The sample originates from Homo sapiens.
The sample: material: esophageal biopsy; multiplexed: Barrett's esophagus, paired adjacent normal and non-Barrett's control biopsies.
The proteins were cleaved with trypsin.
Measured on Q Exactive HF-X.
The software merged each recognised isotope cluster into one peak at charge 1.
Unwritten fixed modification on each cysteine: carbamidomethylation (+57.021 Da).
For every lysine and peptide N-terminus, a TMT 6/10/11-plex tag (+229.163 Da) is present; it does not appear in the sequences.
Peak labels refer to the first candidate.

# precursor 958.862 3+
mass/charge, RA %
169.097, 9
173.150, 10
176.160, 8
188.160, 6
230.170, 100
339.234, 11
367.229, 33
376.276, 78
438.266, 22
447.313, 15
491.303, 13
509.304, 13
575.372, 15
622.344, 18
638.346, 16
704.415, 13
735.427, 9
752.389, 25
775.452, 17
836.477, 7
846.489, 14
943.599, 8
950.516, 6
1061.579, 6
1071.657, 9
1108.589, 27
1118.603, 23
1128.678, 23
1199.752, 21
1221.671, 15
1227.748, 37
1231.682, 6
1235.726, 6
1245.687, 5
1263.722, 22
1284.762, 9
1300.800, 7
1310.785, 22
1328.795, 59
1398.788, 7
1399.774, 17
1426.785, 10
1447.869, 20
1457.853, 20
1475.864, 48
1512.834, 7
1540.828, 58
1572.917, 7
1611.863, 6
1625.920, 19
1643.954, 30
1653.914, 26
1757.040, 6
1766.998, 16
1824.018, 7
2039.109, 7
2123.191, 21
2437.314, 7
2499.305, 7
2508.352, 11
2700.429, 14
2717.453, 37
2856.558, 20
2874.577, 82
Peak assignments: y1 = 376.276; y2 = 491.303; y3 = 622.344; y4 = 735.427; y5 = 836.477; y6 = 950.516; y8 = 1108.589; y9 = 1221.671; y12 = 1611.863; y15 = 2123.191; y18 = 2437.314; y19 = 2508.352; b1 = 367.229; b2 = 438.266; b3 = 509.304; b4 = 638.346; b5 = 752.389; b8 = 1263.722; b9 = 1426.785; b10 = 1540.828; b11 = 1653.914; b12 = 1766.998; b13 = 1824.018; b15 = 2039.109; b19 = 2499.305; b16-H2O²⁺ = 1061.579; b17-NH3²⁺ = 1118.603; a1 = 339.234; a8 = 1235.726; a9 = 1398.788; a10 = 1512.834; a11 = 1625.920; precursor = 2874.577; intact tag = 230.170
Hits:
1) HAAENPGKYNILGTNTIMDK (almost certain, 99%)
Chemical formula: C118[13C]12H211N30[15N]3O37S
Theoretical neutral mass: 2873.5678 Da
Backbone bonds with an ion: 17 of 19
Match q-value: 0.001
Protein match: Heterogeneous nuclear ribonucleoprotein U (HNRNPU, Q00839)
Location: 517-536
Protein's organism: Homo sapiens
Measured neutral mass: 2873.564 Da
Stretches of unproven order: P6-K8